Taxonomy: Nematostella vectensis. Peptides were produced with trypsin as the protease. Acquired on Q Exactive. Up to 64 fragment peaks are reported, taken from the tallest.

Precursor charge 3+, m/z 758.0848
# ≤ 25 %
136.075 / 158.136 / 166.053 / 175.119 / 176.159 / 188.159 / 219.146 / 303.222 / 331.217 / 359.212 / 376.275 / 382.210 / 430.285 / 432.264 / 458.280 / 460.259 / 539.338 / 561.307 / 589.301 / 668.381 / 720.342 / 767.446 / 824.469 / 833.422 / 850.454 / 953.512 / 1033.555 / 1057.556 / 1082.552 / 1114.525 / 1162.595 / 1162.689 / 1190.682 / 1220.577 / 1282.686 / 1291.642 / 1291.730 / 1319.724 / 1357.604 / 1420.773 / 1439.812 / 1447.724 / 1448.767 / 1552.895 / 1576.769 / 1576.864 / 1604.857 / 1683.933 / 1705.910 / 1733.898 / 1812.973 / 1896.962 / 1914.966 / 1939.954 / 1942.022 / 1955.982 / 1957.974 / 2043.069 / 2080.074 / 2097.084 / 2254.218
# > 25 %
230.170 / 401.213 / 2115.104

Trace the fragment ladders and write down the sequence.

For precursor m/z 758.0848 and charge 3+: neutral mass 2271.233 Da.

Here is the y series, read from the C-terminus and starting from water plus a proton (19.018):
y1 376.275: +357.257 = K(+229.16)
y2 539.338: +163.063 = Y
y3 668.381: +129.043 = E
y4 767.446: +99.065 = V
y5 824.469: +57.023 = G
y6 953.512: +129.043 = E
y7 1082.552: +129.040 = E
y8 1439.812: +357.260 = K(+229.16)
y9 1552.895: +113.083 = L/I
y10 1683.933: +131.038 = M
y11 1812.973: +129.040 = E
y12 1942.022: +129.049 = E
Subtracting the last y ion from MH+: 330.22 = T with the terminal +229.16

For the b series, read from the N-terminus and start from a proton (1.007):
b1 331.217: +330.210 = T with the terminal +229.16
b2 460.259: +129.042 = E
b3 589.301: +129.042 = E
b4 720.342: +131.041 = M
b5 833.422: +113.080 = L/I
b6 1190.682: +357.260 = K(+229.16)
b7 1319.724: +129.042 = E
b8 1448.767: +129.043 = E
b(n) 1604.857: +156.090 = a gap (could be R, or G + V, in either order)
b(n) 1733.898: +129.041 = E
b(n) 1896.962: +163.064 = Y
Subtracting water and the last b ion from MH+: 357.27 = K(+229.16)

The matching sequence is (+229.16)-TEEMLK(+229.16)EEGVEYK(+229.16), which has a calculated mass of 2271.228 Da. The mass differences alone cannot distinguish L from I.

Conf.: 99%
Fragment matches: 136.075 Y immonium, 230.170 tag ion, 303.222 a1, 331.217 b1, 376.275 y1, 432.264 a2, 460.259 b2, 539.338 y2, 561.307 a3, 589.301 b3, 668.381 y3, 720.342 b4, 767.446 y4, 824.469 y5, 833.422 b5, 953.512 y6, 1082.552 y7, 1162.689 a6, 1190.682 b6, 1291.730 a7, 1319.724 b7, 1420.773 a8, 1439.812 y8, 1448.767 b8, 1552.895 y9, 1576.864 a10, 1604.857 b10, 1683.933 y10, 1705.910 a11, 1733.898 b11, 1812.973 y11, 1896.962 b12, 1942.022 y12